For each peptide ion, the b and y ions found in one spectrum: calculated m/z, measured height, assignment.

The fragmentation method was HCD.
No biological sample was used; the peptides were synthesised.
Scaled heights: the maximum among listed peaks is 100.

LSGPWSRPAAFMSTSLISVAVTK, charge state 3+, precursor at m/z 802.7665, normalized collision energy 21
147.1128 25 y1+
201.1234 13 b2+
248.1605 18 y2+
418.2660 18 y4+
517.3344 24 y5+
585.8063 42 b11++
604.3665 86 y6+
651.3266 47 b12++
694.8427 49 b13++
717.4505 100 y7+
745.3665 51 b14++
784.4100 31 b7+
788.8824 37 b15++
830.5346 35 y8+
845.4245 52 b16++
901.9666 38 b17++
917.5666 55 y9+
1018.6143 45 y10+
1075.0774 15 y20++
1103.5881 23 y21++
1105.6464 57 y11+
1147.1041 17 y22++
1236.6868 16 y12+

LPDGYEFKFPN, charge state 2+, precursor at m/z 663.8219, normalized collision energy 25
133.0608 3 y1+
211.1441 12 b2+
230.1135 100 y2+
326.1711 12 b3+
377.1819 21 y3+
383.1925 3 b4+
505.2769 6 y4+
546.2559 5 b5+
607.2798 16 y10++
652.3453 6 y5+
675.2985 9 b6+
781.3879 7 y6+
950.4618 4 b8+
1097.5303 12 b9+
1116.4996 4 y9+

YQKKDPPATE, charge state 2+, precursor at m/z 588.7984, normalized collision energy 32
148.0604 17 y1+
249.1081 42 y2+
292.1292 29 b2+
380.7030 6 b6++
417.1980 12 y4+
420.2242 3 b3+
429.2294 4 b7++
443.2375 3 y8++
464.7480 17 b8++
507.2667 4 y9++
514.2507 100 y5+
515.2719 24 b9++
548.3191 6 b4+
629.2777 6 y6+
663.3461 52 b5+
757.3727 16 y7+
760.3988 8 b6+
885.4677 51 y8+
928.4887 27 b8+
1029.5364 5 b9+

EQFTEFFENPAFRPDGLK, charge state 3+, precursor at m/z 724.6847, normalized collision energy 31
147.1128 18 y1+
258.1085 48 b2+
260.1969 4 y2+
317.2183 30 y3+
405.1768 8 b3+
500.7823 26 y9++
506.2245 2 b4+
529.2980 11 y5+
557.8038 33 y10++
622.3251 30 y11++
685.3992 11 y6+
695.8593 71 y12++
769.3936 100 y13++
782.3356 2 b6+
832.4676 11 y7+
833.9149 70 y14++
884.4387 65 y15++
903.5047 6 y8+
957.9729 68 y16++
1000.5574 51 y9+
1013.4707 5 b17++
1114.6003 21 y10+
1243.6429 13 y11+
1390.7114 7 y12+
1537.7798 2 y13+

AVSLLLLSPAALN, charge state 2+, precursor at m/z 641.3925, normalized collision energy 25
133.0608 90 y1+
171.1128 14 b2+
246.1448 36 y2+
258.1448 11 b3+
317.1819 7 y3+
371.2289 24 b4+
484.3130 39 b5+
485.2718 66 y5+
572.3038 100 y6+
597.3970 49 b6+
685.3879 10 y7+
710.4811 29 b7+
797.5131 22 b8+
798.4720 12 y8+
894.5659 1 b9+
911.5560 3 y9+
965.6030 7 b10+
1036.6401 20 b11+
1149.7241 5 b12+

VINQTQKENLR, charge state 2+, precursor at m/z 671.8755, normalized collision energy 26
175.1190 11 y1+
213.1598 9 b2+
402.2459 9 y3+
508.7778 10 y8++
531.2885 12 y4+
565.7993 100 y9++
622.3413 22 y10++
659.3835 10 y5+
787.4421 11 y6+
888.4897 18 y7+
1016.5483 15 y8+
1130.5913 29 y9+

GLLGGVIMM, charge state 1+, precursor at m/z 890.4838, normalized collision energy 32
150.0583 3 y1+
171.1128 14 b2+
281.0988 31 y2+
284.1969 22 b3+
341.2183 15 b4+
394.1829 5 y3+
398.2398 46 b5+
497.3082 100 b6+
610.3923 14 b7+
741.4327 3 b8+